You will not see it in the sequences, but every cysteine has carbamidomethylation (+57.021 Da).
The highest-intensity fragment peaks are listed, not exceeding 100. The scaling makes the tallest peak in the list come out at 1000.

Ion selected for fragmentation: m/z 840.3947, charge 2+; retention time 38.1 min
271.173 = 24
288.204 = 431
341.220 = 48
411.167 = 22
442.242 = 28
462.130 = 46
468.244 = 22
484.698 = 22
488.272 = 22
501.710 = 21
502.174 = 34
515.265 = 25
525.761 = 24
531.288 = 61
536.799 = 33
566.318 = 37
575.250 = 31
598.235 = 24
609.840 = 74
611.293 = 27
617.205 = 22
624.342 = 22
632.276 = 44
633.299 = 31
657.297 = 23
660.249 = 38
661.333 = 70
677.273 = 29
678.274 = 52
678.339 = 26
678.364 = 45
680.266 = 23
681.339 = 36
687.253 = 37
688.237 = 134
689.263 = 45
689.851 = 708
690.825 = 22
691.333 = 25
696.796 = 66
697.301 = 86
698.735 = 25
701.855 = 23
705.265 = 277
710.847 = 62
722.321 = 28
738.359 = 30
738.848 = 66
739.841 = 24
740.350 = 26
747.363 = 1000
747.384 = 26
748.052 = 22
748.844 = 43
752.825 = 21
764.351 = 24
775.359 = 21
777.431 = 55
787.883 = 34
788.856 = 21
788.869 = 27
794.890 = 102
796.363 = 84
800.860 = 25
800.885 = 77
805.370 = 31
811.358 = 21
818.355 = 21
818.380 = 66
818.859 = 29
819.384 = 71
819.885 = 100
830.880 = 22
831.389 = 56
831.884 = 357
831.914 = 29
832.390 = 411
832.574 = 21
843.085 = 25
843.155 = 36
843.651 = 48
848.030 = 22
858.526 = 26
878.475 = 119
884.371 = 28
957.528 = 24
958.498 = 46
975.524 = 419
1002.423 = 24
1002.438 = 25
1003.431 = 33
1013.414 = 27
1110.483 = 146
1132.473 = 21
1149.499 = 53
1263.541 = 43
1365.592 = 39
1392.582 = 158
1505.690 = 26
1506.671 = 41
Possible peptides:
1. ADDCSRPTVFNEIR, firm, 99%
Modifications: only the fixed ones
Formula: C69H110N22O25S
Monoisotopic mass: 1678.7733 Da
Mass error: +0.9 ppm
Explained intensity: 71%
Bond coverage: 12 of 13
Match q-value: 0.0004
Peak labels: 271.17 [y2-NH3]; 288.20 [y2]; 442.24 [SRPT internal]; 462.13 [b4]; 488.27 [y8^2]; 501.71 [b9^2]; 531.29 [y4]; 566.32 [y9^2]; 575.25 [b10^2]; 609.84 [y10^2]; 632.28 [b11^2]; 661.33 [y5-NH3]; 677.27 [a6]; 678.36 [y5]; 681.34 [y11-NH3^2]; 687.25 [b6-H2O]; 688.24 [b6-NH3]; 689.85 [y11^2]; 696.80 [b12^2]; 697.30 [b12^2 iso1]; 705.27 [b6]; 738.36 [y12-H2O^2]; 738.85 [y12-NH3^2]; 747.36 [y12^2]; 777.43 [y6]; 796.36 [y13-NH3^2]; 831.39 [parent-H2O^2]; 831.88 [parent-NH3^2]; 832.39 [parent-NH3^2 iso1]; 878.48 [y7]; 957.53 [y8-H2O]; 958.50 [y8-NH3]; 975.52 [y8]; 1002.44 [b9]; 1132.47 [b10-NH3]; 1149.50 [b10]; 1263.54 [b11]; 1392.58 [b12]; 1505.69 [b13]

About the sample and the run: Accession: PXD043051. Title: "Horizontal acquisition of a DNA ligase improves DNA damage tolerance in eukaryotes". The sample originates from Adineta vaga. Soluble protein extraction by Dounce lysis, dialysis, FASP tryptic digestion, nanoUHPLC (C18 25 cm) on timsTOF Pro (Bruker) nanoLC-MS/MS. Sample conditions: material: whole animal soluble protein extract. Digestion enzyme: trypsin. Note that the instrument was timsTOF Pro.